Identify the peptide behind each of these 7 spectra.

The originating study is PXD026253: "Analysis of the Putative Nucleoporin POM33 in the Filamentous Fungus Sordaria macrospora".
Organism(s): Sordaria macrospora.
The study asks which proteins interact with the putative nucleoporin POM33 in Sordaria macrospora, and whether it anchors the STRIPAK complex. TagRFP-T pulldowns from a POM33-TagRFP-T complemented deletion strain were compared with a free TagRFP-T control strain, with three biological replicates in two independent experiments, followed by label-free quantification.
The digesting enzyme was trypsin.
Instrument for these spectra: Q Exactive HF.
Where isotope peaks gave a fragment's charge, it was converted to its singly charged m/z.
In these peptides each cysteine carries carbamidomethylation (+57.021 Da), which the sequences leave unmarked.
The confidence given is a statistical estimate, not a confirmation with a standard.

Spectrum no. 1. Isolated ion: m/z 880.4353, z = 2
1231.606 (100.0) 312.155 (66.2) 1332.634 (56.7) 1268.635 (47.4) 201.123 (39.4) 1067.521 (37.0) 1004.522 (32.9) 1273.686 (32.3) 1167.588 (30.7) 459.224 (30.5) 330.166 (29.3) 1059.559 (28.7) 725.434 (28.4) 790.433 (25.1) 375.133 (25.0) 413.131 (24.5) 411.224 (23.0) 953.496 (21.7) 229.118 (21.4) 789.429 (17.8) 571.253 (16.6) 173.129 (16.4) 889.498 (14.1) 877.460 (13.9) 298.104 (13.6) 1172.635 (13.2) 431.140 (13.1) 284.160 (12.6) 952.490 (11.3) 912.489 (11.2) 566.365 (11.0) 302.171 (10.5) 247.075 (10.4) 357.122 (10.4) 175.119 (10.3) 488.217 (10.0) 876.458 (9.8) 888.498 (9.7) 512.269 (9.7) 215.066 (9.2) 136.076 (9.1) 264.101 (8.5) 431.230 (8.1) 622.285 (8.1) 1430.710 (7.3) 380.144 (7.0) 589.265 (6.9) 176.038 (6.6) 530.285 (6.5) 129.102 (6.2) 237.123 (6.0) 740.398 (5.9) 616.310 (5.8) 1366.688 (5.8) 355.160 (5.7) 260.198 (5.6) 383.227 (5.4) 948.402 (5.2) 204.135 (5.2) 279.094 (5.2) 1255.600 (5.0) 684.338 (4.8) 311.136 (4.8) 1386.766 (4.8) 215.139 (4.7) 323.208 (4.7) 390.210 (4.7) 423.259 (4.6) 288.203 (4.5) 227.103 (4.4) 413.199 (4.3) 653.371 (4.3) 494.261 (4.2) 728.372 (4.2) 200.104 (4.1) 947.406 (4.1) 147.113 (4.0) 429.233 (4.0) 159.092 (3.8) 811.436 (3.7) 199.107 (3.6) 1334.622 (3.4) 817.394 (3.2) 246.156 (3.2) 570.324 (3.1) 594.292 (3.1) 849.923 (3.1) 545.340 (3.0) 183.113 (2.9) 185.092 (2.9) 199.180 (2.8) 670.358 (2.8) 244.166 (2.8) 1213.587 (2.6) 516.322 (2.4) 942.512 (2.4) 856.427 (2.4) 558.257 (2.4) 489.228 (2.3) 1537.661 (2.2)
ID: DLTVTYDYPM[Oxidation]SAVLR
Probability: 99%
Could also be: none in contention
Annotated peaks:
m/z 136.076: Imm-Y
m/z 175.119: y1
m/z 201.123: a2
m/z 229.118: b2
m/z 288.203: y2
m/z 302.171: a3
m/z 312.155: b3-H2O
m/z 330.166: b3
m/z 380.144: internal TYD
m/z 411.224: b4-H2O
m/z 429.233: b4
m/z 512.269: b5-H2O
m/z 530.285: b5
m/z 545.340: y5
m/z 725.434: y7-CH4SO
m/z 789.429: y7
m/z 888.498: y8-CH4SO
m/z 952.490: y8
m/z 1067.521: y9
m/z 1430.710: y12

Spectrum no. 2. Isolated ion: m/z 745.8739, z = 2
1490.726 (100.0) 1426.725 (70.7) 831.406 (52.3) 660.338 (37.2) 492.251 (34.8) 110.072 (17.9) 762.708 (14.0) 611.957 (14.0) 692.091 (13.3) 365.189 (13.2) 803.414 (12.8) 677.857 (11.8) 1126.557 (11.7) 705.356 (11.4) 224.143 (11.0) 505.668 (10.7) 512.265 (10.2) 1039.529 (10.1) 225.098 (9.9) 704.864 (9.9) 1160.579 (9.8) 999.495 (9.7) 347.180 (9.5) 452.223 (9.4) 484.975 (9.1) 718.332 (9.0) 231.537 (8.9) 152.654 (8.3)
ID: NLHSHEIPAPM[Oxidation]TK
Probability: 90%
Could also be: none in contention
Annotated peaks:
m/z 110.072: Imm-H
m/z 347.180: b3-H2O
m/z 365.189: b3
m/z 452.223: b4
m/z 492.251: y4
m/z 660.338: y6
m/z 718.332: b6
m/z 803.414: a7
m/z 831.406: b7
m/z 999.495: b9
m/z 1039.529: y9
m/z 1126.557: y10

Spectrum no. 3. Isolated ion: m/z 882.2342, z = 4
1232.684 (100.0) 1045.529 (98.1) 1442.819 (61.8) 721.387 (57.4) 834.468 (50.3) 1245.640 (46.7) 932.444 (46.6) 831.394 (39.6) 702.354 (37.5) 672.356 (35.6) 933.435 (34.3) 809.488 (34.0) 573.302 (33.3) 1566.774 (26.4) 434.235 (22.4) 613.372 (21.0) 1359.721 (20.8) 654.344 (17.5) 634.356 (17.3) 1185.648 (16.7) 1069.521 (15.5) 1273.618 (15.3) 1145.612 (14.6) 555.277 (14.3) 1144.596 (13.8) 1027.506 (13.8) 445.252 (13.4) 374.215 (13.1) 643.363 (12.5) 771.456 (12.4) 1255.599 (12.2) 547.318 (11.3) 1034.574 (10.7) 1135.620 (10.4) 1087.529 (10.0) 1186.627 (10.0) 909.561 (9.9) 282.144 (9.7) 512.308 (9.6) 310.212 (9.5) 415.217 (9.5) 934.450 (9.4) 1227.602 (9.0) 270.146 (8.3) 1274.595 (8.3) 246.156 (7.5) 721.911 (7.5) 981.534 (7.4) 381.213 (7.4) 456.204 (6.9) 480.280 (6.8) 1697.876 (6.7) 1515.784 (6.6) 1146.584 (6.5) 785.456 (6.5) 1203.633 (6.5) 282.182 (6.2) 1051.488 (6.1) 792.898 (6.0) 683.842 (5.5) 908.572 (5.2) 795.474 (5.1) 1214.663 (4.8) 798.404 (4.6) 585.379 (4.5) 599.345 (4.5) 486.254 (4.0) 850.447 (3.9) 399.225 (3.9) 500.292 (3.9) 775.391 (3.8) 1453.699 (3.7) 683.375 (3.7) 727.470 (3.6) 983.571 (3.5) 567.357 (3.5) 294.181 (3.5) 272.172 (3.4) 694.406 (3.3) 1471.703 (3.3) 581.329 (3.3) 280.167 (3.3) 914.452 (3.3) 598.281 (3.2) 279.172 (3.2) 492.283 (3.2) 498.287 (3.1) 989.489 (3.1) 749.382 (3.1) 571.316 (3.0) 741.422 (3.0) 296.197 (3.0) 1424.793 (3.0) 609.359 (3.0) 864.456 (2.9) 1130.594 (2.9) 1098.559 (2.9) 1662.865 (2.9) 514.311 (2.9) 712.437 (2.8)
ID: LSPTVNADTSTWPTLLSSLVPLPTTVISSLGTTR
Probability: 99%
Could also be: none in contention
Annotated peaks:
m/z 280.167: b3-H2O
m/z 310.212: internal LVP
m/z 381.213: b4-H2O
m/z 399.225: b4
m/z 434.235: y4
m/z 480.280: b5-H2O
m/z 498.287: b5
m/z 512.308: internal PTLLS
m/z 547.318: y5
m/z 598.281: internal PTVNAD
m/z 609.359: internal PLPTTV
m/z 634.356: y6
m/z 683.375: b7
m/z 721.387: y7
m/z 721.911: y14^2
m/z 771.456: y15^2
m/z 798.404: b8
m/z 834.468: y8
m/z 1034.574: y10
m/z 1069.521: b11-H2O
m/z 1087.529: b11
m/z 1135.620: y11
m/z 1214.663: y12-H2O
m/z 1232.684: y12
m/z 1255.599: b12-H2O
m/z 1273.618: b12
m/z 1424.793: y14-H2O
m/z 1442.819: y14
m/z 1453.699: b14-H2O
m/z 1471.703: b14
m/z 1566.774: b15-H2O
m/z 1697.876: b16

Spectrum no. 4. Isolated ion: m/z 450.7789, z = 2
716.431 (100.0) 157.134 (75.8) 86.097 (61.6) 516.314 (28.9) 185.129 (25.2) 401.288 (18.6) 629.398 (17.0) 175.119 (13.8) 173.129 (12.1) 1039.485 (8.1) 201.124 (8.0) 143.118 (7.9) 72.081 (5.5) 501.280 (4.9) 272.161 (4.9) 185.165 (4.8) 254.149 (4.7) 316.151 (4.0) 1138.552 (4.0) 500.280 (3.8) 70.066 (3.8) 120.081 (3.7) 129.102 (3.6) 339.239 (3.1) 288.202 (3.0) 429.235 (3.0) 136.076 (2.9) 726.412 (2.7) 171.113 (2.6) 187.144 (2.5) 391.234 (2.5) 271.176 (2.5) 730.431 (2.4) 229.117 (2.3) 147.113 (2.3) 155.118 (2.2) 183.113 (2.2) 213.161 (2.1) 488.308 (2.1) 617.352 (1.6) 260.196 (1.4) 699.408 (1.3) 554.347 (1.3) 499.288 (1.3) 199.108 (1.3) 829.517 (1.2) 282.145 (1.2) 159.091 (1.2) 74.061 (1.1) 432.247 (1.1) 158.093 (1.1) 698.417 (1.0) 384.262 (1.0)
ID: ALSLDLLR
Probability: 99%
Could also be: none in contention
Annotated peaks:
m/z 86.097: Imm-L/I
m/z 157.134: a2
m/z 158.093: y1-NH3
m/z 173.129: internal LS-CO
m/z 175.119: y1
m/z 183.113: internal LS-H2O
m/z 185.129: b2
m/z 201.124: internal LS
m/z 229.117: internal LD
m/z 254.149: b3-H2O
m/z 271.176: y2-NH3
m/z 272.161: b3
m/z 288.202: y2
m/z 316.151: internal SLD
m/z 384.262: y3-NH3
m/z 401.288: y3
m/z 429.235: internal LSLD
m/z 499.288: y4-NH3
m/z 516.314: y4
m/z 629.398: y5
m/z 698.417: y6-H2O
m/z 699.408: y6-NH3
m/z 716.431: y6
m/z 829.517: y7

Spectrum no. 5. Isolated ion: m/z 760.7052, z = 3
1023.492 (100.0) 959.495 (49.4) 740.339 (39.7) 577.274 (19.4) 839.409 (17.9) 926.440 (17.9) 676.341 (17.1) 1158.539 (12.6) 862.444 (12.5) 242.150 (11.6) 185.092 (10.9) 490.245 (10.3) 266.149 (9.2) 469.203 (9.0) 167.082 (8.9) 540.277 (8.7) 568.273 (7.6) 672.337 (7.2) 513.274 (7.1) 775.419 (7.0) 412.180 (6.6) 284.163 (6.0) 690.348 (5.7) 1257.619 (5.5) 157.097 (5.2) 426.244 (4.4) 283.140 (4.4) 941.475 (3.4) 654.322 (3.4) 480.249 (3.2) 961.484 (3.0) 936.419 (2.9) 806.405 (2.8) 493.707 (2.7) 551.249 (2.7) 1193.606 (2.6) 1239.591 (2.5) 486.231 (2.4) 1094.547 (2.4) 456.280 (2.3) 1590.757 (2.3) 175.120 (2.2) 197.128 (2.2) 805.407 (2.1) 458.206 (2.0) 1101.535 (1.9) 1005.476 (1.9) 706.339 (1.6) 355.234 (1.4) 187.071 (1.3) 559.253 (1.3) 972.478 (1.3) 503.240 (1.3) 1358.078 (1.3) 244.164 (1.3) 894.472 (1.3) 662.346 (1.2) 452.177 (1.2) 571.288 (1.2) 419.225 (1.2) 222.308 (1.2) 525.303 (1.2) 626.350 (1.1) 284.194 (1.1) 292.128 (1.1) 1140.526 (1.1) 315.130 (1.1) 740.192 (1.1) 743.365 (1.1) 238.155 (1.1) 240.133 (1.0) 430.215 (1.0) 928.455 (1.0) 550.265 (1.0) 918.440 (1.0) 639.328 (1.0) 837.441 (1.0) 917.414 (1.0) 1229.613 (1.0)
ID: AGILTSM[Oxidation]PGQEGVPSVYSPM[Oxidation]AR
Probability: 99%
Could also be: none in contention
Annotated peaks:
m/z 157.097: internal GV
m/z 167.082: internal PS-H2O
m/z 175.120: y1
m/z 185.092: internal PS
m/z 187.071: internal EG
m/z 197.128: internal VP
m/z 242.150: b3
m/z 266.149: internal VPS-H2O
m/z 283.140: internal PGQ
m/z 284.163: internal VPS
m/z 284.194: internal GIL
m/z 315.130: internal GQE
m/z 355.234: b4
m/z 412.180: internal PGQE
m/z 426.244: y4-CH4SO
m/z 456.280: b5
m/z 469.203: internal PGQEG
m/z 490.245: y4
m/z 503.240: y9-H2O^2
m/z 513.274: y5-CH4SO
m/z 525.303: b6-H2O
m/z 568.273: internal PGQEGV
m/z 577.274: y5
m/z 626.350: b7-CH4SO
m/z 672.337: b7-H2O
m/z 676.341: y6-CH4SO
m/z 690.348: b7
m/z 740.339: y6
m/z 839.409: y7
m/z 862.444: y8-CH4SO
m/z 926.440: y8
m/z 959.495: y9-CH4SO
m/z 972.478: b10
m/z 1005.476: y9-H2O
m/z 1023.492: y9
m/z 1094.547: b12-CH4SO
m/z 1101.535: b11
m/z 1140.526: b12-H2O
m/z 1158.539: b12
m/z 1229.613: a13
m/z 1239.591: b13-H2O
m/z 1257.619: b13
m/z 1590.757: y15

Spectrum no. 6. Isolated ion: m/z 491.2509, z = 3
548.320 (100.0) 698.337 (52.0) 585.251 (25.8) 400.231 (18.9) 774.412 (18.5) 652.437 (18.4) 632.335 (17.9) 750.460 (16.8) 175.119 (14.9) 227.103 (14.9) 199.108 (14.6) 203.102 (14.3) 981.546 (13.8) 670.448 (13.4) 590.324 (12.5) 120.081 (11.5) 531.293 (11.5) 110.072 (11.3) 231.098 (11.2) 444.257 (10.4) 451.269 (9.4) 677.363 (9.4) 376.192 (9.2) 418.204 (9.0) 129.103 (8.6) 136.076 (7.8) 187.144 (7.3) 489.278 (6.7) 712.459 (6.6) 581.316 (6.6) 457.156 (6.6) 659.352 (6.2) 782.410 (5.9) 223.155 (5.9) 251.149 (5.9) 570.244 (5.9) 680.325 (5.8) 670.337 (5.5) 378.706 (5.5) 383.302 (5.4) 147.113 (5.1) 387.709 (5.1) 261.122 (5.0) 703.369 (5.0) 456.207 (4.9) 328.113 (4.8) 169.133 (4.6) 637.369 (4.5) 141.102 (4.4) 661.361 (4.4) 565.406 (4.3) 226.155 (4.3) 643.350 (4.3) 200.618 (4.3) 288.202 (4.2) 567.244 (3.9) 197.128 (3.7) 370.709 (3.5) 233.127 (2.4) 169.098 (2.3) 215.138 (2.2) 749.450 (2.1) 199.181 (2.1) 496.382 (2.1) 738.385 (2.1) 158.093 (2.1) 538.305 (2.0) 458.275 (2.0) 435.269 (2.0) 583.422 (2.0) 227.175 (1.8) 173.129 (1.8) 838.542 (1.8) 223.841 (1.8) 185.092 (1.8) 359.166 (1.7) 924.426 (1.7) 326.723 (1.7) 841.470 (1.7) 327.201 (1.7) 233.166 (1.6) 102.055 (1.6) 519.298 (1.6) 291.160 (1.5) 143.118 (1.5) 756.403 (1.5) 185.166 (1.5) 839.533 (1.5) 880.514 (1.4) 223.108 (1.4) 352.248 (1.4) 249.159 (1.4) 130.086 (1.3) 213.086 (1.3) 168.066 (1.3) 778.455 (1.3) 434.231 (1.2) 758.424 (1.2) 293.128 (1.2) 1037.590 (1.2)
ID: KPDDELPEPYLR
Probability: 99%
Could also be: none in contention
Annotated peaks:
m/z 102.055: Imm-E
m/z 136.076: Imm-Y
m/z 158.093: y1-NH3
m/z 175.119: y1
m/z 185.092: internal PD-CO
m/z 199.108: internal PE-CO
m/z 213.086: internal PD
m/z 226.155: b2
m/z 227.103: internal PE
m/z 233.127: internal PY-CO
m/z 261.122: internal PY
m/z 288.202: y2
m/z 293.128: b5^2
m/z 328.113: internal PDD
m/z 378.706: y6-H2O^2
m/z 387.709: y6^2
m/z 444.257: y7^2
m/z 451.269: y3
m/z 456.207: b4
m/z 457.156: internal PDDE
m/z 531.293: y4-NH3
m/z 548.320: y4
m/z 567.244: b5-H2O
m/z 570.244: internal PDDEL
m/z 585.251: b5
m/z 659.352: y5-H2O
m/z 670.337: a6
m/z 677.363: y5
m/z 680.325: b6-H2O
m/z 698.337: b6
m/z 756.403: y6-H2O
m/z 774.412: y6
m/z 924.426: b8

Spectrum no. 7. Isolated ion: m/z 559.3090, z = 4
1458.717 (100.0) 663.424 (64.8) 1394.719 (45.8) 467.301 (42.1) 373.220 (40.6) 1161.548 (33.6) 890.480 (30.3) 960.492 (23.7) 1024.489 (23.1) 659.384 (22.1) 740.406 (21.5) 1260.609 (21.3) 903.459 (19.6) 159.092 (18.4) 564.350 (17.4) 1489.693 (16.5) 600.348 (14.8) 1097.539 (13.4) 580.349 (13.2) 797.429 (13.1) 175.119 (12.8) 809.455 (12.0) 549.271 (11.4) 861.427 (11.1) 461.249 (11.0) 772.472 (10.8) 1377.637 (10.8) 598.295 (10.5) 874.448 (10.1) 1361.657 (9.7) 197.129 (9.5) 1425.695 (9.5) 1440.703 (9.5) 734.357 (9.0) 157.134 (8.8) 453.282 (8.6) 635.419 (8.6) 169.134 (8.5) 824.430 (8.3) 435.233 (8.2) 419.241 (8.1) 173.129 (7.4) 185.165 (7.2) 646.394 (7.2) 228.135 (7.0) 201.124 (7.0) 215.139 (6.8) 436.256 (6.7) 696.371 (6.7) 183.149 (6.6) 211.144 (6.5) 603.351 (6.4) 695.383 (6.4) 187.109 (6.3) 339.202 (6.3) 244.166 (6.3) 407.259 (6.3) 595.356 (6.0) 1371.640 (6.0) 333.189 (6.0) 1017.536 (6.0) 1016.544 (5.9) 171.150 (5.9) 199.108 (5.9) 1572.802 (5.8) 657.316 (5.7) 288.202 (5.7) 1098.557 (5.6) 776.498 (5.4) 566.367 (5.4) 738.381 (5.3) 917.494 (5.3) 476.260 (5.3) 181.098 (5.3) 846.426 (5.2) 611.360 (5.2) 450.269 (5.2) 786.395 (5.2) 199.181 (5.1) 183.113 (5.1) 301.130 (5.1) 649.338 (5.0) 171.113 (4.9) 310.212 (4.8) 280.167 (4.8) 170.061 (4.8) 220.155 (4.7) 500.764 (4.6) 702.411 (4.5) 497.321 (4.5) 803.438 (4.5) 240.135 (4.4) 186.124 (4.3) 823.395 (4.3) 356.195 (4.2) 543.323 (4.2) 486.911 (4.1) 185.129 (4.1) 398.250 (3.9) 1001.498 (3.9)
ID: KQPIPVLPTVHYNM[Oxidation]GGIPTR
Probability: 99%
Could also be: none in contention
Annotated peaks:
m/z 175.119: y1
m/z 228.135: internal GGI
m/z 240.135: b2-NH3
m/z 310.212: internal IPV
m/z 339.202: internal QPI
m/z 356.195: y3-NH3
m/z 373.220: y3
m/z 435.233: internal PTVH
m/z 436.256: internal QPIP
m/z 450.269: b4-NH3
m/z 467.301: b4
m/z 486.911: y13^3
m/z 543.323: y5
m/z 564.350: b5
m/z 598.295: internal PTVHY
m/z 600.348: y6
m/z 646.394: b6-NH3
m/z 663.424: b6
m/z 776.498: b7
m/z 786.395: y14^2
m/z 797.429: y8-CH4SO
m/z 861.427: y8
m/z 960.492: y9-CH4SO
m/z 1024.489: y9
m/z 1161.548: y10
m/z 1260.609: y11
m/z 1361.657: y12
m/z 1394.719: y13-CH4SO
m/z 1440.703: y13-H2O
m/z 1458.717: y13